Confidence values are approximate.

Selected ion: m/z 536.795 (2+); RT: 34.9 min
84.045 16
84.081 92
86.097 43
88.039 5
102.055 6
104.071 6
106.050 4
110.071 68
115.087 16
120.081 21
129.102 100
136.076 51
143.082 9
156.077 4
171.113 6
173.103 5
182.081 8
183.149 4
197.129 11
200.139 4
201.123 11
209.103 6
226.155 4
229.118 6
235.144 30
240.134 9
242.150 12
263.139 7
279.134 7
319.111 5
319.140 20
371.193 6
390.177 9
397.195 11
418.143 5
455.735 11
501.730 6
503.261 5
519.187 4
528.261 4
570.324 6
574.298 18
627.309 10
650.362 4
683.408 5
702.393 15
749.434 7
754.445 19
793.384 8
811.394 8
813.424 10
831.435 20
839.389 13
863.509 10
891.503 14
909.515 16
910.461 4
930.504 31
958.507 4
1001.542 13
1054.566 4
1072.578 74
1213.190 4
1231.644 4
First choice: AAVEKAIAHY
How sure: 0.99
Modifications: none | Theoretical neutral mass: 1071.5713 Da | Explained intensity: 64% | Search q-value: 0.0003 | Source protein: Guanylate-binding protein 2 (GBP2, P32456) | Residues: 324-333 | Taxon: Homo sapiens
Ion assignments: 84.081: imm. K-NH3, 1072.578: p+, 110.071: imm. H, 136.076: imm. Y, 86.097: imm. L/I, 930.504: y_8+, 319.140: y_2+, 831.435: y_7+, 754.445: b_8+, 574.298: y_5+, 115.087: a_2+, 84.045: imm. E-H2O, 702.393: y_6+, 891.503: b_9+, 1001.542: y_9+, 242.150: b_3+, 201.123: internal VE-CO, 863.509: a_9+, 813.424: y_7-H2O+, 390.177: y_3+, 143.082: b_2+, 182.081: y_1+, 570.324: b_6+, 229.118: internal VE, 102.055: imm. E, 171.113: internal AV, 209.103: internal AH, 371.193: b_4+, 503.261: y_4+, 683.408: b_7+, 200.139: internal KA

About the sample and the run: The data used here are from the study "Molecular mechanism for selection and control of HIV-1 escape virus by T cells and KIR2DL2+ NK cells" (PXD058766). The study's record names Homo sapiens and Human immunodeficiency virus 1. Sample details: strain: CD4.221-C*12:02; material: B lymphoblastoid cells; treatment: HIV-1 NL4-3 PolV472A infection; genotype: virus Pol V472A mutant; time: 3 days post infection; extract: HLA class I peptides (W6/32 immunoprecipitation); fraction: even fraction pool. A protease was not used on the sample before the peptides were measured. The instrument in this experiment was Q Exactive HF.